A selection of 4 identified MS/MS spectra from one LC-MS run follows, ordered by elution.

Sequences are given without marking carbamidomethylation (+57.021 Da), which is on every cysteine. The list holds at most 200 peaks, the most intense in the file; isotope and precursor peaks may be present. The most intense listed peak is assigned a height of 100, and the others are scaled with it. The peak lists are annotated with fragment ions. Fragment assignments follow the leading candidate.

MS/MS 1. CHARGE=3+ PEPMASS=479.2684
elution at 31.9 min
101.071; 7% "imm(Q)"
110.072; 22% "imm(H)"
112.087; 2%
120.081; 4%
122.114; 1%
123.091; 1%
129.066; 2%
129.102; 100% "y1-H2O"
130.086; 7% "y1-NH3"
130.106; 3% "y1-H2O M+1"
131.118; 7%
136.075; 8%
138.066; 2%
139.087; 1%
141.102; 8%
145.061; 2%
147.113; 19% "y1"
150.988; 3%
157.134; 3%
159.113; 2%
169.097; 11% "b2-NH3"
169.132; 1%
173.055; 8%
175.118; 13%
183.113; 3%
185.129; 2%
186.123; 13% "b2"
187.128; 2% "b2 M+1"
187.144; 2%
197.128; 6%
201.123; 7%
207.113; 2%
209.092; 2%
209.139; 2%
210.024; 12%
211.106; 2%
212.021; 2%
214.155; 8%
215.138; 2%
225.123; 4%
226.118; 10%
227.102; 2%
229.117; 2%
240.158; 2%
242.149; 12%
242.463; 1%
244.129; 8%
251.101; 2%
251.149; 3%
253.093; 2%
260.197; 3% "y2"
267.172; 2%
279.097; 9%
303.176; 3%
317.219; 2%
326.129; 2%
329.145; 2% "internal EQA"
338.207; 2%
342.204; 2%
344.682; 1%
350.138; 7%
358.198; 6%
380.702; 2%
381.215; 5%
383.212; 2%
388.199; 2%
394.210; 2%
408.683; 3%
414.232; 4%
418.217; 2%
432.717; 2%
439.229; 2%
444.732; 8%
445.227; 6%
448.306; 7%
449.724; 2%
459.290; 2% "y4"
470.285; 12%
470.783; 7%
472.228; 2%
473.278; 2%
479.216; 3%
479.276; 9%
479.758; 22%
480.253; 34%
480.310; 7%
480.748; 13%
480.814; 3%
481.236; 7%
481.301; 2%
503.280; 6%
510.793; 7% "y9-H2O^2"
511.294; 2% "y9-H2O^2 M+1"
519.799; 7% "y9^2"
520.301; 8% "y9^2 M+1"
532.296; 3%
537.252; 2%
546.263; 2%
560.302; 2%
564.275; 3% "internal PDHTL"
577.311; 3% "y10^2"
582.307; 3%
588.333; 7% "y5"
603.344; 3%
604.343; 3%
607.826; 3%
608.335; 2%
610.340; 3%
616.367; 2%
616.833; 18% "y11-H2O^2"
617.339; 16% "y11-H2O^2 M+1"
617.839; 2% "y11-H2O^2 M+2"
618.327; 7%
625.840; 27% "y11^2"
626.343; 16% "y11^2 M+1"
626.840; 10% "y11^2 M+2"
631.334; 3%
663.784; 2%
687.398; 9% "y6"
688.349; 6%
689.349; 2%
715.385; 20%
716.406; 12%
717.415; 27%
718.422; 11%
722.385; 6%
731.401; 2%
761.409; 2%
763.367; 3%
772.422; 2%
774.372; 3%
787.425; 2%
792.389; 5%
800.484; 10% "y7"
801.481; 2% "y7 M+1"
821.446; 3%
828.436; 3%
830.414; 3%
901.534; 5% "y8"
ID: GKPDHTLVEQALK
Conf.: very strong

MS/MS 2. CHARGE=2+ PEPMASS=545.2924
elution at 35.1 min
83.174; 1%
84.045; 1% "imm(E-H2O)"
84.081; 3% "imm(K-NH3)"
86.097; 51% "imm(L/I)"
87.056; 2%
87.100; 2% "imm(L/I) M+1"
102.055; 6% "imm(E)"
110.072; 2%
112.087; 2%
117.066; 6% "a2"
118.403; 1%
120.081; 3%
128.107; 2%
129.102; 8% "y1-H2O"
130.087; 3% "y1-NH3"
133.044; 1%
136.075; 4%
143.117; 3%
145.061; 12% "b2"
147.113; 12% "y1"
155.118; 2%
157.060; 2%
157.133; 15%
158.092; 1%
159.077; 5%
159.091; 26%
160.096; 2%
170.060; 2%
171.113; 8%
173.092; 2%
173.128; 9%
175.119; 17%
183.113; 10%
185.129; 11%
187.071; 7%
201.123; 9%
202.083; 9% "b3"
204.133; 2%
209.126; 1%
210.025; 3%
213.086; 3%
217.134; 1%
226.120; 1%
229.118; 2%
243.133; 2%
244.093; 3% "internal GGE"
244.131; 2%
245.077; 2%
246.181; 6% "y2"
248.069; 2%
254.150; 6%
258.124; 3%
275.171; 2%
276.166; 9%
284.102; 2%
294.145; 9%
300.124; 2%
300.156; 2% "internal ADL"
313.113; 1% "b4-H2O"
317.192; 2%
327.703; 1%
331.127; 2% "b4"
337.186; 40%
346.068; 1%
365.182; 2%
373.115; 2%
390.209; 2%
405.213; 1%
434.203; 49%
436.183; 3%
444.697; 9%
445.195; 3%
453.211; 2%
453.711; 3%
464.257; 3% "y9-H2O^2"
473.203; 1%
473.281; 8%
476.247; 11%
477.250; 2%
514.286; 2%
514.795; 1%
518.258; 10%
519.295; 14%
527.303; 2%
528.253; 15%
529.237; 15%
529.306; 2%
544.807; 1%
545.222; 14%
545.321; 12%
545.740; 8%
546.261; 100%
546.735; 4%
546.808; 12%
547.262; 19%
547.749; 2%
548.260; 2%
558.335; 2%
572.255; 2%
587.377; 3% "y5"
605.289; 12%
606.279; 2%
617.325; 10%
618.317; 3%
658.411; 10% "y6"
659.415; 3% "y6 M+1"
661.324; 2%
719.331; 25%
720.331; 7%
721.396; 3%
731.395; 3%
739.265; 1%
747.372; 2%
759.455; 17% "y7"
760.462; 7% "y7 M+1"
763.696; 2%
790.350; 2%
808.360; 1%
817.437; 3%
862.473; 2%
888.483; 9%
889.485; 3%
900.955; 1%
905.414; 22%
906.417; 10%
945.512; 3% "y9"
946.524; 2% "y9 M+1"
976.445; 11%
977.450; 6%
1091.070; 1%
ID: SGGETADLIVK
Conf.: very strong

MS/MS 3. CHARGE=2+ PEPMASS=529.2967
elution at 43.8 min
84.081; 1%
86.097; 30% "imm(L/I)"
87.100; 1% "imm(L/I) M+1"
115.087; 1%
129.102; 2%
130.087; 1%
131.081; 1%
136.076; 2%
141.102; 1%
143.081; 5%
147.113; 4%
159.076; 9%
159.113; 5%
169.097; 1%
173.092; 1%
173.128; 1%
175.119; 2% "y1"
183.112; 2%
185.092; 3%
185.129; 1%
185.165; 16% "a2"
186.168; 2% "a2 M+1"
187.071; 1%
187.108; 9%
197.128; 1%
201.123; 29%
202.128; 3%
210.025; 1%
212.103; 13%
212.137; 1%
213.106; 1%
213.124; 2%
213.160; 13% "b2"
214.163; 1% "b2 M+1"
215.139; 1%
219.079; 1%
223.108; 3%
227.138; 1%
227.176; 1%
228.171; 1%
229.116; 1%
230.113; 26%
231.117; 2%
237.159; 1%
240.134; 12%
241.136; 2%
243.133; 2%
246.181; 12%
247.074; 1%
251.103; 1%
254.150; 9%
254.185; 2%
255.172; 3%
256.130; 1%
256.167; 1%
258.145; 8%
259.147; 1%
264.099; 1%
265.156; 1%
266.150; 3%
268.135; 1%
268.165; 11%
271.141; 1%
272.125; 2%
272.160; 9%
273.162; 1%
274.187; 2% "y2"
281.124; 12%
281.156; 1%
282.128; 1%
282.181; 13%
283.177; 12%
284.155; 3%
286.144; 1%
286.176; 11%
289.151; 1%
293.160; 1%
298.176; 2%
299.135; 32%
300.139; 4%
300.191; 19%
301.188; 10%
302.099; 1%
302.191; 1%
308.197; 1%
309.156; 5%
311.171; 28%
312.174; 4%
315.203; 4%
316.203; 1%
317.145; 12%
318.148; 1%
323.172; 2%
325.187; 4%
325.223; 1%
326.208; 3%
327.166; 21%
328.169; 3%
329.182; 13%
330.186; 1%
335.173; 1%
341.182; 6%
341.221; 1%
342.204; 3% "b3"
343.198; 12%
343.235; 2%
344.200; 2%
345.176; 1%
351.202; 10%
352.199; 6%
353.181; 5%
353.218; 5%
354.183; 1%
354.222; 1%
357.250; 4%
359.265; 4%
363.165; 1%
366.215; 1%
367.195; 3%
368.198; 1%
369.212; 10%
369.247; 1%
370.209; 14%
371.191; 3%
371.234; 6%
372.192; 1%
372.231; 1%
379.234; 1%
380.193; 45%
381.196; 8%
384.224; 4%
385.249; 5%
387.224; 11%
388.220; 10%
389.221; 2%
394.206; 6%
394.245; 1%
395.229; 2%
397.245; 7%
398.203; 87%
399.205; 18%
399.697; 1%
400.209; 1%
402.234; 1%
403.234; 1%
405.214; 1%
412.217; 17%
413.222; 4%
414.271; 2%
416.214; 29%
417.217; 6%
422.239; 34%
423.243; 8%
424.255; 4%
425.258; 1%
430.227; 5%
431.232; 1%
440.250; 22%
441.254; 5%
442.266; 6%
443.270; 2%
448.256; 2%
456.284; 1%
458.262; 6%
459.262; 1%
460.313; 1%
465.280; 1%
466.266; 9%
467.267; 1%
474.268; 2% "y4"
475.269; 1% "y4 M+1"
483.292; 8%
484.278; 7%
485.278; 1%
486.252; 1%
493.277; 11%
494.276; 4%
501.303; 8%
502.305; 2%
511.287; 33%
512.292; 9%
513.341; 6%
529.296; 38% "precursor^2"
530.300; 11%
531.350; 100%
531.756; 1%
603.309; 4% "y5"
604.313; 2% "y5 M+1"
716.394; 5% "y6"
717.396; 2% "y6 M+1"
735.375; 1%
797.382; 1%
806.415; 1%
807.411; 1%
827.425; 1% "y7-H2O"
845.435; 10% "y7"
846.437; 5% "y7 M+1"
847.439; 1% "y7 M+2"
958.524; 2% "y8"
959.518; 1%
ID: VLEIEAEVR
Conf.: strong

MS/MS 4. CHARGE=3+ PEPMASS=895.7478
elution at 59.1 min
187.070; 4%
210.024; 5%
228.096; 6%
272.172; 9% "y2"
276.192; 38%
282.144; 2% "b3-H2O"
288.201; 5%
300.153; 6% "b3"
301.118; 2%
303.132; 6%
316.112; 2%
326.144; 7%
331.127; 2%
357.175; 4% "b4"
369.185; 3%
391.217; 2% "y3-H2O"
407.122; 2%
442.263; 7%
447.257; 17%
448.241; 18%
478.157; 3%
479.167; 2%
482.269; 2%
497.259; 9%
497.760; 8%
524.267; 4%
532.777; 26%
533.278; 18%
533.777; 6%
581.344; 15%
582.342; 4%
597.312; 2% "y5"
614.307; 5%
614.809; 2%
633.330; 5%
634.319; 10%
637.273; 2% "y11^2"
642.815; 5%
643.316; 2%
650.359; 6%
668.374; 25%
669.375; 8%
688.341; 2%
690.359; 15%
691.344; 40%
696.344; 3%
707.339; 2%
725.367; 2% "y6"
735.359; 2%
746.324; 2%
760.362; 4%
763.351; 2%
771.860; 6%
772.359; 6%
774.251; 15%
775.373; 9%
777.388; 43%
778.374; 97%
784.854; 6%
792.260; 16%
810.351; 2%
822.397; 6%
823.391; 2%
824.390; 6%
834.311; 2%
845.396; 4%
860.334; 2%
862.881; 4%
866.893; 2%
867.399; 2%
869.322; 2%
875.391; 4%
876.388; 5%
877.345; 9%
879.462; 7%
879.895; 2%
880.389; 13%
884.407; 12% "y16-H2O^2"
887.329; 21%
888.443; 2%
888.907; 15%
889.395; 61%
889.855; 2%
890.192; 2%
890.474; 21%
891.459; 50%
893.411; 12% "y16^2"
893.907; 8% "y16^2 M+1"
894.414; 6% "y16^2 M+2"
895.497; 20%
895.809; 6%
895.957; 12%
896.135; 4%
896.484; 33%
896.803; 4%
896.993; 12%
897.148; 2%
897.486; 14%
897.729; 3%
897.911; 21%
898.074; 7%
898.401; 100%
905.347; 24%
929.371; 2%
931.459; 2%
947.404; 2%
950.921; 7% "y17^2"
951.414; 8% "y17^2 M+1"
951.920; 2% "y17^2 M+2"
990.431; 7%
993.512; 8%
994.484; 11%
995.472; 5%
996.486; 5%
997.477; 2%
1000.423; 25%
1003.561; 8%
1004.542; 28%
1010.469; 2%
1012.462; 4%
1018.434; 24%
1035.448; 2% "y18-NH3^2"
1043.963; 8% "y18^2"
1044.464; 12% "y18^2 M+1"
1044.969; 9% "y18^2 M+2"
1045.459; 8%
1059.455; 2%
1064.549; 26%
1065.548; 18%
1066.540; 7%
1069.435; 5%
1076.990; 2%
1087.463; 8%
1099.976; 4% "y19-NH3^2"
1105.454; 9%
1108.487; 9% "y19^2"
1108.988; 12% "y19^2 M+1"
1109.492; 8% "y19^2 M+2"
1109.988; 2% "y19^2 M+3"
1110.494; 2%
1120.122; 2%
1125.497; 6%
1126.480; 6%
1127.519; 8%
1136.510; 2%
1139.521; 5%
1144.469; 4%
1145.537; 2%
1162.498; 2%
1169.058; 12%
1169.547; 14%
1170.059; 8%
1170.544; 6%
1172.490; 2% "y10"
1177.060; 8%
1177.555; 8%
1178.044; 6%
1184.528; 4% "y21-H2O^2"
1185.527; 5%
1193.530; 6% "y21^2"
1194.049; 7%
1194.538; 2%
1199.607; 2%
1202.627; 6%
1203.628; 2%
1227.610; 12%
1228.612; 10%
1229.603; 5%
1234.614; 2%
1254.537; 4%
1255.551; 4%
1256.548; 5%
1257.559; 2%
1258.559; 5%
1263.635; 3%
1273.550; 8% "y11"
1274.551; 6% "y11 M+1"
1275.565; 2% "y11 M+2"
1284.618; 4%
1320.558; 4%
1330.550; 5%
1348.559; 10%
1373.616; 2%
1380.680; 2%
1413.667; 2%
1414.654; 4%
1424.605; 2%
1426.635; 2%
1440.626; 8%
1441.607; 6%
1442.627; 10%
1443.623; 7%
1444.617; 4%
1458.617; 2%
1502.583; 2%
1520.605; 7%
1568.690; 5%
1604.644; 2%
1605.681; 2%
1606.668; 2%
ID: GIEGLEWDGENLVTNDM[+15.9949]AQTSHPR
Conf.: strong

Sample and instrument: Organism of origin: Synechocystis sp. PCC 6803 substr. GT-S. The study aims to model the structure of the cyanobacterial phycobilisome core and its coupling to the photosystems. Isolated phycobilisome core preparations were cross-linked with an isotope-coded cross-linker, and the cross-links were identified by mass spectrometry. The cross-link restraints were combined with homology modeling. Experimental condition: treatment: BS3 chemical cross-linking. Proteins were cut into peptides with trypsin. Spectra from Q Exactive HF.